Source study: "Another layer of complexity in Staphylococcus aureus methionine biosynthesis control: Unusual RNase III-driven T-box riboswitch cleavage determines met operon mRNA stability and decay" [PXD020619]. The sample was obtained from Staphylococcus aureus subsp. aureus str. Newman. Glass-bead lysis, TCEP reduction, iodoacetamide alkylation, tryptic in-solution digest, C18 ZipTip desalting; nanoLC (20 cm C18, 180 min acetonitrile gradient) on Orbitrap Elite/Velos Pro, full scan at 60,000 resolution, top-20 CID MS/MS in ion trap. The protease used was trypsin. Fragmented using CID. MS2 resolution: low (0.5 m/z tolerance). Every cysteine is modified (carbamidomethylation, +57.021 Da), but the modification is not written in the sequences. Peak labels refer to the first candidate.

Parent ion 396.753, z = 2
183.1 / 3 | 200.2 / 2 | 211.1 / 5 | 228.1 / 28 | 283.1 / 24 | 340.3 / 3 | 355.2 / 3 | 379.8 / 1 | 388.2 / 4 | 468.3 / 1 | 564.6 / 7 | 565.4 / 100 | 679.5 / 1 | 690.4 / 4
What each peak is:
m/z 355.2: y3 +GLR[Label:13C(6)15N(4)]
m/z 468.3: y4 +I
m/z 565.4: y5 +P
m/z 283.1: y5(2+)
m/z 340.3: y6(2+) +N
m/z 228.1: b2 +IN
m/z 211.1: b2-NH3
m/z 200.2: a2
Best hit: INPIGLR[Label:13C(6)15N(4)]
Estimated probability: 0.99
Mods: a heavy SILAC label on R7 | Chemical formula: C29[13C]6H63N7[15N]4O9 | Calculated mass: 791.4893 Da | Share of listed intensity explained: 89% | Cleavages seen: 4 of 6 | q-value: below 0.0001 | Taxon: Staphylococcus aureus | Precursor neutral mass: 791.491 Da